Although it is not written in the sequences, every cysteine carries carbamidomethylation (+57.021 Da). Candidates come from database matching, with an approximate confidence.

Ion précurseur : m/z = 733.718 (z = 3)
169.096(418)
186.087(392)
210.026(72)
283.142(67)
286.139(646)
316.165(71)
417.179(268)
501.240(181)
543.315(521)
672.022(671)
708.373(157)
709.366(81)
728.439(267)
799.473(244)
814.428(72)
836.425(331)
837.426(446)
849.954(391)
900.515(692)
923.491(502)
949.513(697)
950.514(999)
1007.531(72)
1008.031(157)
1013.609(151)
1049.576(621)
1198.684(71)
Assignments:
900.515  y9
672.022  y20+++
543.315  y5
923.491  y18++
186.087  b2
849.954  y17++
728.439  y7
799.473  y8
501.240  b5
1008.031  y20++ isotope
1013.609  y10
1007.531  y20++
814.428  y16++
316.165  int. PAF
1198.684  y12
283.142  b3
Possible peptides:
- ANPAFANDSLNALTAGKPEAVK (confident)
Mods: none
Chemical formula: C96H155N27O32
Theoretical neutral mass: 2198.1331 Da
Bonds covered: 11 of 21
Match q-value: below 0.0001
Protein: Response regulator (PP_5324, Q88C59)
Location: 140-161
Taxon: Pseudomonas putida
Likely co-fragmented peptide: VADMVIQAEYVAR, charge 2, m/z 732.88; its peaks: b3 286.139, b4 417.179, y6 708.373, y7 836.425, y8 949.513

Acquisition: The sample originates from Pseudomonas putida KT2440. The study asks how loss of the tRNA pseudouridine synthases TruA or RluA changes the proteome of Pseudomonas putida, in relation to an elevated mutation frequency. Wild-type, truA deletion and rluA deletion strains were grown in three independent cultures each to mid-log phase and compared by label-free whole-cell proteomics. Sample details: strain: PaW85 (KT2440 isogenic); material: whole cells; genotype: rluA deletion; medium: M9 glucose + casamino acids; time: mid-log phase. Protein digestion was performed with trypsin. Instrument for these spectra: LTQ Orbitrap XL.